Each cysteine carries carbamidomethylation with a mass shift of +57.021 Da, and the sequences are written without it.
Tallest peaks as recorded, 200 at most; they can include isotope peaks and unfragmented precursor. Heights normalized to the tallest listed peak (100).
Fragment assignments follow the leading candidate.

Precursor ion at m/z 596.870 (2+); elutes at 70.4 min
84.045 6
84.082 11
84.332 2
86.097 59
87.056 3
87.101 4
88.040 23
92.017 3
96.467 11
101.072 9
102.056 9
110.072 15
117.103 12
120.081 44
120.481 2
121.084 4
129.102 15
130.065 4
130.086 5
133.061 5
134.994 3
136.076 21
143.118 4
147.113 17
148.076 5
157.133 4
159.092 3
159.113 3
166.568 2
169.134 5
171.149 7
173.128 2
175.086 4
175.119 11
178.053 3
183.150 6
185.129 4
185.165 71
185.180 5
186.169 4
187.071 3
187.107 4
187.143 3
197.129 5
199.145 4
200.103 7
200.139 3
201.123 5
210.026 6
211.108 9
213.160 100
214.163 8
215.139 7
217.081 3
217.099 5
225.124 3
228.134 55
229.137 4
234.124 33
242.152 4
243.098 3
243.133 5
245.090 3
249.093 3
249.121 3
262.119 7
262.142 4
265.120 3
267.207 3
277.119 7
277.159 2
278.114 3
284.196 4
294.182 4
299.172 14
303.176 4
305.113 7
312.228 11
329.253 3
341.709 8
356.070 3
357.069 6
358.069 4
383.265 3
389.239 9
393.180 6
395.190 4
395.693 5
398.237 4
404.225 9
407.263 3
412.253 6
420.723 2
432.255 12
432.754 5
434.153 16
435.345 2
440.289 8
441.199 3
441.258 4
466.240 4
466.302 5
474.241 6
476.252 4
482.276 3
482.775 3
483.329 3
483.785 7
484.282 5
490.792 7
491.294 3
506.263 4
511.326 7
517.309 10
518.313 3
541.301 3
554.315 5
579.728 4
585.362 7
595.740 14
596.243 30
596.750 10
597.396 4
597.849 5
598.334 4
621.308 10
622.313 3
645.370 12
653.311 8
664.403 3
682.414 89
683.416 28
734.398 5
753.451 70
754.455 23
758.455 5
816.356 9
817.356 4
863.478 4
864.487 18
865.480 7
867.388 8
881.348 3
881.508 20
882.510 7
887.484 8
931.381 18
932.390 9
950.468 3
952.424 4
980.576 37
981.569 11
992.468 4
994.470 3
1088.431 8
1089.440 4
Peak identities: 84.05 immonium E-18, 84.08 immonium K-17, 86.10 immonium L/I, 87.10 immonium L/I M+1, 101.07 immonium Q, 102.06 immonium E, 129.10 y1-18, 130.09 y1-17, 147.11 y1, 169.13 internal PV-28, 171.15 internal VV-28, 185.17 a2, 186.17 a2 M+1, 197.13 internal PV, 199.15 internal VV, 200.10 internal QA, 200.14 internal VQ-28, 213.16 b2, 214.16 b2 M+1, 215.14 internal IE-28, 225.12 internal IE-18, 228.13 internal VQ, 229.14 internal VQ M+1, 243.13 internal IE, 294.18 internal PPV, 299.17 internal VQA, 312.23 b3, 341.71 y6^2, 389.24 y3, 398.24 internal VVQA, 407.26 internal PPVI, 432.26 y8-18^2, 432.75 y8-18^2 M+1, 440.29 b4, 441.26 y8^2, 482.28 y9-17^2, 482.78 y9-17^2 M+1, 483.33 a5, 490.79 y9^2, 491.29 y9^2 M+1, 511.33 b5, 585.36 y5, 664.40 y6-18, 682.41 y6, 683.42 y6 M+1, 753.45 y7, 754.46 y7 M+1, 864.49 y8-17, 881.51 y8, 882.51 y8 M+1, 980.58 y9
Suggested sequence: LVVQAPPVIEK
Assignment confidence: very strong
Monoisotopic mass: 1191.7227 Da
Backbone bonds with an ion: 7 of 10
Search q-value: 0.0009
Protein match: non-specific serine/threonine protein kinase (WBGene00101247, A0A2A6BY02)
Organism: Pristionchus pacificus

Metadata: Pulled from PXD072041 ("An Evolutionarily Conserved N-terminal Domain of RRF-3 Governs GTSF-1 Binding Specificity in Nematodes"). Species listed for the study: Caenorhabditis briggsae and Pristionchus pacificus. enzyme=trypsin. The peptide ions were fragmented by HCD; the mass spectrometer was Q Exactive Plus.